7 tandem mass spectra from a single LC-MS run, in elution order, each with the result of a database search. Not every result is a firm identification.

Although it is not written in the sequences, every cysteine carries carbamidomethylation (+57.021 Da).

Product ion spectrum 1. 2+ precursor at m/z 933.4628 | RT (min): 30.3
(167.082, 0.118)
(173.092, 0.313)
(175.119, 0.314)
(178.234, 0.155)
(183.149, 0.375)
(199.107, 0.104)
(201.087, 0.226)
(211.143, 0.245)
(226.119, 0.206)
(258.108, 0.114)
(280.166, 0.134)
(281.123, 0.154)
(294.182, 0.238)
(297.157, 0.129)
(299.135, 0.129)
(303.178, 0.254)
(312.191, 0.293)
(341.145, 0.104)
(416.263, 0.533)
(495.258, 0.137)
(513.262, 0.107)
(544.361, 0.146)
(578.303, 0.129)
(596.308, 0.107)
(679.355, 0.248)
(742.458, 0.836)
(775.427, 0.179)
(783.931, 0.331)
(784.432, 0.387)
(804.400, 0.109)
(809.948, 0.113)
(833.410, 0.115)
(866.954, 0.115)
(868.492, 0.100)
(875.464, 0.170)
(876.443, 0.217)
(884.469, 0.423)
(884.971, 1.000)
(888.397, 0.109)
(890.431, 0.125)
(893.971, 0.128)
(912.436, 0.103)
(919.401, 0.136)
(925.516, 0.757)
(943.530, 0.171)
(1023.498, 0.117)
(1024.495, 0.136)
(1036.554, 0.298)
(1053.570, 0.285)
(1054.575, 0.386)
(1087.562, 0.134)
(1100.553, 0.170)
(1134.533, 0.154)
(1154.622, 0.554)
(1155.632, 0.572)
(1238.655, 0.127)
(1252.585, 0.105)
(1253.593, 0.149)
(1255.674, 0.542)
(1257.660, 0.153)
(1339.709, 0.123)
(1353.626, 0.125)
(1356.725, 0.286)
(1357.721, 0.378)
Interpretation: GGSPLTTTQGGS(ph)PTKLQR (confident)
Chemical formula: C74H129N24O30P | Calculated monoisotopic mass: 1864.9044 Da | Backbone bonds with an ion: 9 of 17 | Order taken from the database: S3-P4, L5-T6, T7-Q9, G10-S12, P13-T14
Marked peaks:
  175.119 y1+
  183.149 internal PL-CO
  199.107 internal PT
  211.143 internal PL
  281.123 b4-H2O+
  294.182 internal PLT-H2O
  299.135 b4+
  303.178 y2+
  312.191 internal PLT
  416.263 y3+
  495.258 b6-H2O+
  513.262 b6+
  544.361 y4+
  596.308 b7-H2O+
  742.458 y6+
  783.931 y15-H3PO4++
  784.432 y15-H3PO4++ M+1
  868.492 y8-H3PO4+
  876.443 y16++
  884.469 precursor-H3PO4++
  925.516 y9-H3PO4+
  1023.498 y9+
  1024.495 y9+ M+1
  1053.570 y10-H3PO4+
  1134.533 y10-NH3+
  1154.622 y11-H3PO4+
  1155.632 y11-H3PO4+ M+1
  1255.674 y12-H3PO4+
  1356.725 y13-H3PO4+
  1357.721 y13-H3PO4+ M+1

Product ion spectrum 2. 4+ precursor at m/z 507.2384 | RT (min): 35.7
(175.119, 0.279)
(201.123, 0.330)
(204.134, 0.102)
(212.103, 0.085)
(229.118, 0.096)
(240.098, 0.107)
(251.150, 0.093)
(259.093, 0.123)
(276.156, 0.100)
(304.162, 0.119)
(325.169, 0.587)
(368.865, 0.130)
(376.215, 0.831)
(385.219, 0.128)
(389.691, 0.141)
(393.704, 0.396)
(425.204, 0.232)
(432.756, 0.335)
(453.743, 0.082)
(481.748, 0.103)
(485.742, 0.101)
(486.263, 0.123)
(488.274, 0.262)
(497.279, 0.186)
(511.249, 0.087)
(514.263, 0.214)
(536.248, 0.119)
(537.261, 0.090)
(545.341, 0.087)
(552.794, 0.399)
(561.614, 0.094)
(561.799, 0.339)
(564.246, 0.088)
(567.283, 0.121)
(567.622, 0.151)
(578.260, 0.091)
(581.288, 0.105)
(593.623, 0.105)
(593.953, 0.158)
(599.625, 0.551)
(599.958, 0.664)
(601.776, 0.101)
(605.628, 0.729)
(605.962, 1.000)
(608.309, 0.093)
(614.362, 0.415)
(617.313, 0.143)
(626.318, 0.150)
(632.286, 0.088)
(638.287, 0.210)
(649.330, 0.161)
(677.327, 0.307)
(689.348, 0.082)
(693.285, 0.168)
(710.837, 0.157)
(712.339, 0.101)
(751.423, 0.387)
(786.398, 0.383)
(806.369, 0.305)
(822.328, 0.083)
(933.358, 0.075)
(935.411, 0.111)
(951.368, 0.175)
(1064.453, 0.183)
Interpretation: LDREYEEEIHS(ph)LKER (confident)
Chemical formula: C83H133N24O33P | Calculated monoisotopic mass: 2024.9204 Da | Backbone bonds with an ion: 13 of 14 | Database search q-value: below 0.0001 | Order taken from the database: L12-K13
Marked peaks:
  175.119 y1+
  201.123 a2+
  229.118 b2+
  304.162 y2+
  376.215 y6-H3PO4++
  385.219 b3+
  425.204 y6++
  432.756 y7-H3PO4++
  481.748 y7++
  497.279 y8-H3PO4++
  514.263 b4+
  537.261 y8-H2O++
  545.341 y4+
  561.799 y9-H3PO4++
  564.246 internal DREY
  578.260 internal REYE
  614.362 y5-H3PO4+
  626.318 y10-H3PO4++
  638.287 y14+++
  649.330 a5+
  677.327 b5+
  712.339 y5+
  751.423 y6-H3PO4+
  806.369 b6+
  935.411 b7+
  1064.453 b8+

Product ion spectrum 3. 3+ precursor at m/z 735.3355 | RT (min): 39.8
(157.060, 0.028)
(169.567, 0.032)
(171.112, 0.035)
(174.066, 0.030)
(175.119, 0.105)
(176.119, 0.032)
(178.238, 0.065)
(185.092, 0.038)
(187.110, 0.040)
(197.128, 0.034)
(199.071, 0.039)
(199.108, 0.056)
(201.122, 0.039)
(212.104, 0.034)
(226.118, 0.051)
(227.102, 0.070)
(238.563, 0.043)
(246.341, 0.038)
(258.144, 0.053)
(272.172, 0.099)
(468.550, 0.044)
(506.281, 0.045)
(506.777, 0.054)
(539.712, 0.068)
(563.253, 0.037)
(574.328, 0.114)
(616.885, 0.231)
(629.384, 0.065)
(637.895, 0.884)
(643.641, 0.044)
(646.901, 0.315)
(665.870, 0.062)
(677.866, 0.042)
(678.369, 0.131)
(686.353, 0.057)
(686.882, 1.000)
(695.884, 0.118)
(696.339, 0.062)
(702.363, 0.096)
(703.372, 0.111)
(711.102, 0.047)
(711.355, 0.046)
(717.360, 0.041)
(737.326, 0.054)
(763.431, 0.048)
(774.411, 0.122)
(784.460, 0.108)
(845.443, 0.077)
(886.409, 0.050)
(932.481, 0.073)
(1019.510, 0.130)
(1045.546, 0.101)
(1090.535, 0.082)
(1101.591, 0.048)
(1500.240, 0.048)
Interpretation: QGS(ph)ATSAASATTASSAAEGTLQR (doubtful); QGSATS(ph)AASATTASSAAEGTLQR (doubtful); QGSATSAAS(ph)ATTASSAAEGTLQR (doubtful); QGSAT(ph)SAASATTASSAAEGTLQR (doubtful)
Marked peaks for the leading candidate:
  175.119 y1+
  574.328 y5+
  686.353 y6-NH3+
  703.372 y6+
  774.411 y7+
  845.443 y8+
  932.481 y9+
  1019.510 y10+
  1090.535 y11+

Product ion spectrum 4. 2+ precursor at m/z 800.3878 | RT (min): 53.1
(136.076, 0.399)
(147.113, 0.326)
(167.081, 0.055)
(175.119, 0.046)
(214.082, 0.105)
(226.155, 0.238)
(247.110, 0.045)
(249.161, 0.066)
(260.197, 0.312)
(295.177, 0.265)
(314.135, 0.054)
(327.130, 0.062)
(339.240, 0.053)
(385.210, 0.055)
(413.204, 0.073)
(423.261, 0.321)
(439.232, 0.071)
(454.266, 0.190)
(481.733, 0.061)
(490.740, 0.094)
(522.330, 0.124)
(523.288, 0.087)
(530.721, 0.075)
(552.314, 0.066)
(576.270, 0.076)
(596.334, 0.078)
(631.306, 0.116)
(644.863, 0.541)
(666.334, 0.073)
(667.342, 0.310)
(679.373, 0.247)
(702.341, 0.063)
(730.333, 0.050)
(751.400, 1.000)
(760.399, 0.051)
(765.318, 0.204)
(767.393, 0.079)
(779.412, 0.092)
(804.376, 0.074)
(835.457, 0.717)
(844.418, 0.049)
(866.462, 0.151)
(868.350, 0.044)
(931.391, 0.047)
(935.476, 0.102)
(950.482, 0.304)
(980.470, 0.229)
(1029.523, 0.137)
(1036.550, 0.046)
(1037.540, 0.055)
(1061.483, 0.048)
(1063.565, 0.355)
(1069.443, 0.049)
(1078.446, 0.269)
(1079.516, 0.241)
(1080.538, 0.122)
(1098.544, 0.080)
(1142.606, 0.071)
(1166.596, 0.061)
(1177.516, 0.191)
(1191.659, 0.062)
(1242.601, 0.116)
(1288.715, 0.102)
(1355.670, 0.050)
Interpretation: SGS(ph)PKLDPSEVYLK (confident)
Chemical formula: C68H111N16O26P | Calculated monoisotopic mass: 1598.7593 Da | Backbone bonds with an ion: 9 of 13 | Order taken from the database: S1-S3, P8-E10
Marked peaks:
  136.076 Y immonium
  147.113 y1+
  214.082 b3-H3PO4+
  226.155 internal PK
  260.197 y2+
  314.135 internal PSE
  339.240 internal PKL
  413.204 internal LDPS
  423.261 y3+
  439.232 b5-H3PO4+
  454.266 internal PKLD
  490.740 b10-H3PO4++
  522.330 y4+
  523.288 y9-H2O++
  530.721 b10-H2O++
  552.314 b6-H3PO4+
  576.270 internal PSEVY
  596.334 y10++
  644.863 y11++
  667.342 b7-H3PO4+
  679.373 y12-H3PO4++
  751.400 precursor-H3PO4++
  765.318 b7+
  835.457 y7+
  931.391 b9-H2O+
  950.482 y8+
  980.470 b10-H3PO4+
  1063.565 y9+
  1078.446 b10+
  1177.516 b11+
  1191.659 y10+
  1242.601 b12-H3PO4+
  1288.715 y11+
  1355.670 b13-H3PO4+

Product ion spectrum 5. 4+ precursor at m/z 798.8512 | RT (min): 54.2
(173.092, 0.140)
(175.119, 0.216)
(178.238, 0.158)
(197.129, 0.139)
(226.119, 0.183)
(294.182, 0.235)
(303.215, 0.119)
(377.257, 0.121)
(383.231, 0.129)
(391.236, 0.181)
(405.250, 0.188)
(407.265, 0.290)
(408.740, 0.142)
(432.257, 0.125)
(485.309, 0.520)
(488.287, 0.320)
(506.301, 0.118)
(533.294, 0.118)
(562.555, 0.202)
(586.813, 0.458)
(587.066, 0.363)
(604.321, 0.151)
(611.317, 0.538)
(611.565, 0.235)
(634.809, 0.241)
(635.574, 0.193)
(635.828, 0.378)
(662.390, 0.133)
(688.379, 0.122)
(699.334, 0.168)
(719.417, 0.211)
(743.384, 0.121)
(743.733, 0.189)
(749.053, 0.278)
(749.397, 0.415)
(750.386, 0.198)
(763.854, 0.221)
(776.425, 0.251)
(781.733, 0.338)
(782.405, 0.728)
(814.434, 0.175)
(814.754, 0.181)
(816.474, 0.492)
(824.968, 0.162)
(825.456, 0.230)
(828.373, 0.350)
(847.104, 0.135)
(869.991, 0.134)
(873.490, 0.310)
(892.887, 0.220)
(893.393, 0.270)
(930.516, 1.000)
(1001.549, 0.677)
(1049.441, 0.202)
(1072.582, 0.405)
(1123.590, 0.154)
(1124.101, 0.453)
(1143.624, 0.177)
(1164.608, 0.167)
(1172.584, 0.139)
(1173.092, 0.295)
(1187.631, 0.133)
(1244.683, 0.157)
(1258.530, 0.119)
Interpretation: TAPPVLPTGYDS(ph)EEEEESRPMSYDEKR (leaning); TAPPVLPT(ph)GYDSEEEEESRPMSYDEKR (doubtful); TAPPVLPTGY(ph)DSEEEEESRPMSYDEKR (doubtful)
Marked peaks for the leading candidate:
  173.092 b2+
  175.119 y1+
  303.215 y2+
  432.257 y3+
  634.809 y10++
  699.334 y11++
  763.854 y12++
  816.474 b9-H2O+
  828.373 y13++
  892.887 y14++
  893.393 y14++ M+1
  1049.441 y17-H3PO4++
  1258.530 y21-H3PO4++

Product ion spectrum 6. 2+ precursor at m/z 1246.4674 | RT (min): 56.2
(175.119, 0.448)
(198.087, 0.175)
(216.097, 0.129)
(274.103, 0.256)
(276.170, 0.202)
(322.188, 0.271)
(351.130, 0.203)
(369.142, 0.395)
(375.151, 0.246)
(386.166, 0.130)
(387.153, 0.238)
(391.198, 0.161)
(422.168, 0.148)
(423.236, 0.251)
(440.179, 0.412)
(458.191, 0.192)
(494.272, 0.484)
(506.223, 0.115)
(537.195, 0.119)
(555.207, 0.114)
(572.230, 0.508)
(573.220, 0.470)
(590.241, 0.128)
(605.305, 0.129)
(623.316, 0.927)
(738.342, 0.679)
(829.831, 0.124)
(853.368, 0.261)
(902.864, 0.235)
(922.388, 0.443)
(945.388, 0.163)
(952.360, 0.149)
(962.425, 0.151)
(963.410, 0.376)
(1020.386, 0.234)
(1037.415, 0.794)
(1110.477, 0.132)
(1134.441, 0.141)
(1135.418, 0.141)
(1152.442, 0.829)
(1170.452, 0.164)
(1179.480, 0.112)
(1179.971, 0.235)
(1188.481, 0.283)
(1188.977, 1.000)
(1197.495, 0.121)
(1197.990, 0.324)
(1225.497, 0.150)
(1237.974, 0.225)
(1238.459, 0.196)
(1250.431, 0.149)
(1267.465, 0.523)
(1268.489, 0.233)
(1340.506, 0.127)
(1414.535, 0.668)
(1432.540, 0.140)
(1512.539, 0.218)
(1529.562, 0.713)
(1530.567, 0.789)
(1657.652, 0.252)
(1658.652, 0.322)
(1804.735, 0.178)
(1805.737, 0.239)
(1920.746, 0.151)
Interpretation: QSTSADFKDFDDDS(ph)DDEATFR (fairly confident)
Chemical formula: C100H143N26O47P | Calculated monoisotopic mass: 2490.9337 Da | Backbone bonds with an ion: 10 of 20 | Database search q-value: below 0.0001 | Order taken from the database: Q1-S2, T3-D6, F7-D11, D12-S14
Marked peaks:
  175.119 y1+
  198.087 b2-H2O+
  216.097 b2+
  274.103 internal SAD
  276.170 internal FK
  322.188 y2+
  375.151 internal TSAD
  386.166 b4-H2O+
  387.153 b4-NH3+
  391.198 internal DFK
  423.236 y3+
  458.191 b5-NH3+
  494.272 y4+
  506.223 internal DFKD
  572.230 b6-H2O+
  573.220 b6-NH3+
  590.241 b6+
  605.305 y5-H2O+
  623.316 y5+
  738.342 y6+
  853.368 y7+
  902.864 y15-H3PO4++
  922.388 y8-H3PO4+
  962.425 b9-H2O+
  963.410 b9-NH3+
  1037.415 y9-H3PO4+
  1110.477 b10-NH3+
  1152.442 y10-H3PO4+
  1197.495 precursor-H3PO4++
  1197.990 precursor-H3PO4++ M+1
  1225.497 b11-NH3+
  1250.431 y10+
  1267.465 y11-H3PO4+
  1414.535 y12-H3PO4+
  1529.562 y13-H3PO4+
  1530.567 y13-H3PO4+ M+1
  1657.652 y14-H3PO4+
  1658.652 y14-H3PO4+ M+1
  1804.735 y15-H3PO4+
  1805.737 y15-H3PO4+ M+1

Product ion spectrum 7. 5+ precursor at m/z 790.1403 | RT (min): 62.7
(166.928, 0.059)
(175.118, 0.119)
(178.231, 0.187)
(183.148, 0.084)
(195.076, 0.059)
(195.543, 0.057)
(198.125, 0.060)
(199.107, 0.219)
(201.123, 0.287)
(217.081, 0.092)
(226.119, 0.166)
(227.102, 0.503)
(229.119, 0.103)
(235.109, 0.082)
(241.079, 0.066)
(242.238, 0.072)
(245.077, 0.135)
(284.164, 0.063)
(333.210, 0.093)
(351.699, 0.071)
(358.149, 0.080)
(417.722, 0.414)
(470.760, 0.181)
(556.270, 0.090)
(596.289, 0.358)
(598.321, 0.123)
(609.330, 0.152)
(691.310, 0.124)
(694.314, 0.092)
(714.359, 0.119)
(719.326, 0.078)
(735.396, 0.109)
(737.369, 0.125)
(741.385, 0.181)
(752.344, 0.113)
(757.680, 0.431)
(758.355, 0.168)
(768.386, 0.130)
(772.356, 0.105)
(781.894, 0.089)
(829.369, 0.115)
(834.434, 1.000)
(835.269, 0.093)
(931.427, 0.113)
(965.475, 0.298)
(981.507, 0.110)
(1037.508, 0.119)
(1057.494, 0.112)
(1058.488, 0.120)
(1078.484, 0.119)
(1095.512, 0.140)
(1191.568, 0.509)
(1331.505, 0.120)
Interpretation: DLKGPSSQEDESGGLEDS(ph)PDRGACSTPEMPQFESVK (tentative); DLKGPSSQEDESGGLEDSPDRGACST(ph)PEMPQFESVK (doubtful); DLKGPSSQEDES(ph)GGLEDSPDRGACSTPEMPQFESVK (doubtful); DLKGPSSQEDESGGLEDSPDRGACS(ph)TPEMPQFESVK (doubtful)
Marked peaks for the leading candidate:
  198.125 internal PQ-CO
  199.107 b4-NH3++
  201.123 a2+
  217.081 internal ES
  226.119 internal PQ
  227.102 internal PE
  229.119 b2+
  245.077 internal ED
  333.210 y3+
  417.722 y7++
  596.289 y10++
  598.321 b6+
  609.330 y5+
  694.314 b14++
  737.369 y6+
  834.434 y7+
  965.475 y8+
  1057.494 b10+
  1058.488 b10+ M+1
  1191.568 y10+

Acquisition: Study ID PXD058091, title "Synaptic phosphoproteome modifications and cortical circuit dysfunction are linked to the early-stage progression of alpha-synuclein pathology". The sample analysed here came from Mus musculus. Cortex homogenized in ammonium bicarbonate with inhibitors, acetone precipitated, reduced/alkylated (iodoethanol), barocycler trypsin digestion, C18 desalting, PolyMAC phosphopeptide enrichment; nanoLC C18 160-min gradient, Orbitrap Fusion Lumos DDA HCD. Peptides were generated by digestion with trypsin. The instrument was Orbitrap Fusion Lumos, and the fragmentation method was HCD.